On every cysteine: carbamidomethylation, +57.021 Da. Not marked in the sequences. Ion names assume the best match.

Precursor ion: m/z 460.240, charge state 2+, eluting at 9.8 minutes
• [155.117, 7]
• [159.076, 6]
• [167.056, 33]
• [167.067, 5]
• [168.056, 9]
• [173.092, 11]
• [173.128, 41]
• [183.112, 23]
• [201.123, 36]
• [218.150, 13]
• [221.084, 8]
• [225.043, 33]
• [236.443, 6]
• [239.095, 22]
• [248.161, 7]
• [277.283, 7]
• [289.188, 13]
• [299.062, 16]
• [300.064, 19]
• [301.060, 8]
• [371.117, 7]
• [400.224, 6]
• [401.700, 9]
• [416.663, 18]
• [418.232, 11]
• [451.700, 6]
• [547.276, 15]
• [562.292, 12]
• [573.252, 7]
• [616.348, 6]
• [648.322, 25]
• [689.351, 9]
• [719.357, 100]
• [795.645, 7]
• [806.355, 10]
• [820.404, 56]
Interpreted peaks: 218.150 = y2 +AK; 289.188 = y3 +A; 418.232 = y4 +E; 547.276 = y5 +E; 648.322 = y6 +T; 719.357 = y7 +A; 820.404 = y8 +T; 201.123 = b2 +VT; 400.224 = y4-H2O; 401.700 = y8-H2O^2; 183.112 = b2-H2O; 173.128 = a2; 173.092 = internal TA
Proposed peptide: VTATEEAAK
Reliability: 99%
PTMs: none; Elemental formula: C38H66N10O16; Theoretical neutral mass: 918.4658 Da; Matched intensity: 57%; Backbone bonds with an ion: 7 of 8; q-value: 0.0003; Neutral mass: 918.465 Da; Residues whose order the peaks leave open: A8-K9

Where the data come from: This one is from Nicotiana benthamiana. Protease: trypsin. Acquired on Q Exactive with HCD.